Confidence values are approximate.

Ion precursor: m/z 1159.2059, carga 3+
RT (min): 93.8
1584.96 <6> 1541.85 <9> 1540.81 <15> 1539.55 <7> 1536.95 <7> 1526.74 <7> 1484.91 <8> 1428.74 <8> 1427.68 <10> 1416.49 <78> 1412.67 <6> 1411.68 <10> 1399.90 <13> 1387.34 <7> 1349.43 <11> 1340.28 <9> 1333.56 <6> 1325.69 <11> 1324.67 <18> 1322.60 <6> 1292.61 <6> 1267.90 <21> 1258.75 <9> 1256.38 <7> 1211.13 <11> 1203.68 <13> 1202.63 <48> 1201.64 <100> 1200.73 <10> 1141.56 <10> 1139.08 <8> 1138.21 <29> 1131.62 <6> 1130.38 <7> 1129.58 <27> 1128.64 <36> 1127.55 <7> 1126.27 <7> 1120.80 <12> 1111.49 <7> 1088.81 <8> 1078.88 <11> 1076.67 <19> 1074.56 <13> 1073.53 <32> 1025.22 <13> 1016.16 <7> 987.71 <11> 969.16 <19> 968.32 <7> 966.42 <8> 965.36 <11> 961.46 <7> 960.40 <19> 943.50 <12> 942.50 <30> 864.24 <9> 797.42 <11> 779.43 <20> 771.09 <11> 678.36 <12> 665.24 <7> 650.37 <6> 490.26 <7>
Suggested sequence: [TMTpro]-MDVFYLQPEC[Carbamidomethyl]SSSTDSPVWYTSTSLDR
Assignment confidence: 99%
Could also be: none
Mods: a TMTpro tag on the N-terminus and carbamidomethylation on C10
Formula: C146[13C]7H228N34[15N]2O52S2
Monoisotopic mass: 3474.5920 Da
Matched intensity: 64%
Observed mass: 3474.596 Da
Marked peaks: 490.26 [y4], 678.36 [y6], 779.43 [y7], 942.50 [y8], 1128.64 [y9], 1324.67 [y11], 1411.68 [y12], 1526.74 [y13], 1025.22 [y18++], 1138.21 [y20++], 650.37 [b3], 797.42 [b4], 960.40 [b5], 1073.53 [b6], 1201.64 [b7], 1427.68 [b9], 1076.67 [b16++], 1267.90 [b19++], 1349.43 [b20++], 1399.90 [b21++], 1111.49 [y9-NH3], 1016.16 [y18-H2O++], 1484.91 [b23-H2O++], 1584.96 [b25-H2O++], 1258.75 [y22++ or b19-H2O++], 1340.28 [y23++ or b20-H2O++], 943.50 [y8 isotope], 961.46 [b5 isotope], 1074.56 [b6 isotope], 1129.58 [y9 isotope], 1202.63 [b7 isotope], 1325.69 [y11 isotope], 1412.67 [y12 isotope], 1428.74 [b9 isotope]

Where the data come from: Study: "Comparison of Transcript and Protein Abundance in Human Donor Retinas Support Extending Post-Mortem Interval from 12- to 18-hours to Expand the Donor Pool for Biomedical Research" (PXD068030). This sample is of Homo sapiens origin. Experimental condition: material: retina (macular punch inferior to fovea); mixed in multiplex: post-mortem interval 12 h and 18 h, 7 donors; fraction: high pH fraction 27% acetonitrile. Proteins were cut into peptides with trypsin. Instrument: Orbitrap Eclipse, CID. Fragment tolerance: 0.5 m/z.